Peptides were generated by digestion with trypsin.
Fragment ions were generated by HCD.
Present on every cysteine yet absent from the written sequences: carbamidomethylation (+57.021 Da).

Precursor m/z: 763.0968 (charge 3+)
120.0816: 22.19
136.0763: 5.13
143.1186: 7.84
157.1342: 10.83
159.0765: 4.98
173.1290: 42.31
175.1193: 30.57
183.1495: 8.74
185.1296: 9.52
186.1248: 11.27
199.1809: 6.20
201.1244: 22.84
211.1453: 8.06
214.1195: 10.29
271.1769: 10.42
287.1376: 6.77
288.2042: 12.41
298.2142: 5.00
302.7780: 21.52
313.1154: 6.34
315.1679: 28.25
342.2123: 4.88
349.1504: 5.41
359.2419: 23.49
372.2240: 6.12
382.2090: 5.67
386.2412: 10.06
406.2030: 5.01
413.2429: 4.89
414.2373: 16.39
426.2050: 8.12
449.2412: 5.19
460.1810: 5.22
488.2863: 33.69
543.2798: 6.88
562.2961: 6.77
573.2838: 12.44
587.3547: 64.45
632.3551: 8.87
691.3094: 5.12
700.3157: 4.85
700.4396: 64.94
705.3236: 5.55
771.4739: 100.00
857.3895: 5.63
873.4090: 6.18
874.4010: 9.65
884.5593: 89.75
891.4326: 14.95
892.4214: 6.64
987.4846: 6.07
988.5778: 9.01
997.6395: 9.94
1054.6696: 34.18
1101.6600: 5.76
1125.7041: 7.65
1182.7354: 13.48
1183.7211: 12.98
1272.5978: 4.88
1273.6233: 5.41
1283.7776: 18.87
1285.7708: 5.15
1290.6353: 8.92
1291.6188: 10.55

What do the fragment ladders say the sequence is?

The 3+ precursor at m/z 763.0968 corresponds to a neutral mass of 2286.269 Da.

y ladder (C-terminus first), start = water + proton (19.018):
y1 175.1193: +156.1015 = R
y2 288.2042: +113.0849 = L/I
y3 359.2419: +71.0377 = A
y4 488.2863: +129.0444 = E
y5 587.3547: +99.0684 = V
y6 700.4396: +113.0849 = L/I
y7 771.4739: +71.0343 = A
y8 884.5593: +113.0854 = L/I
y9 997.6395: +113.0802 = L/I
y10 1054.6696: +57.0301 = G
y11 1125.7041: +71.0345 = A
y12 1182.7354: +57.0313 = G
y13 1283.7776: +101.0422 = T
Remainder from the last y ion to MH+: 1003.50 = a stretch that the mass alone does not identify

b series, read from the N-terminus, beginning at a proton (1.007):
b2 201.1244: +200.1171 = a mass that would fit L/I + S, or T + V
b3 315.1679: +114.0435 = N
b4 414.2373: +99.0694 = V
b5 543.2798: +129.0425 = E
b ion 891.4326: +348.1528 = a stretch that the mass alone does not identify
b ion 1290.6353: +399.2027 = a stretch that the mass alone does not identify

b 891.4326 plus y 1283.7776 differs from the neutral mass plus two protons by 113.07 = L/I

Partial sequence: [gap 200.1171]NVE[gap 348.1528]LTGAGLLALVEALR. Read L as L or I.

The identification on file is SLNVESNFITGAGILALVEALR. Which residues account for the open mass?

The gap of 200.1171 is SL, calculated 200.116.
The gap of 348.1528 is SNF, calculated 348.143.
Whole peptide: calculated 2286.258 Da, measured 2286.269.

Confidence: high
Fragment matches:
y1	175.1193
y2	288.2042
y3	359.2419
y4	488.2863
y5	587.3547
y6	700.4396
y7	771.4739
y7++	386.2412
y8	884.5593
y9	997.6395
y10	1054.6696
y11	1125.7041
y12	1182.7354
y13	1283.7776
b2	201.1244
b3	315.1679
b4	414.2373
b5	543.2798
b8	891.4326
b13	1290.6353
y2-NH3	271.1769
y3-NH3	342.2123
b8-H2O	873.4090
b8-NH3	874.4010
b9-NH3	987.4846
b13-NH3	1273.6233
a2	173.1290
int(LA-CO)	157.1342
int(TG)	159.0765
int(LA)	185.1296
int(NV-CO)	186.1248
int(NV)	214.1195
int(TGAG)	287.1376
int(ILA)	298.2142
int(SNF)	349.1504
int(ALVE)	413.2429
F immonium	120.0816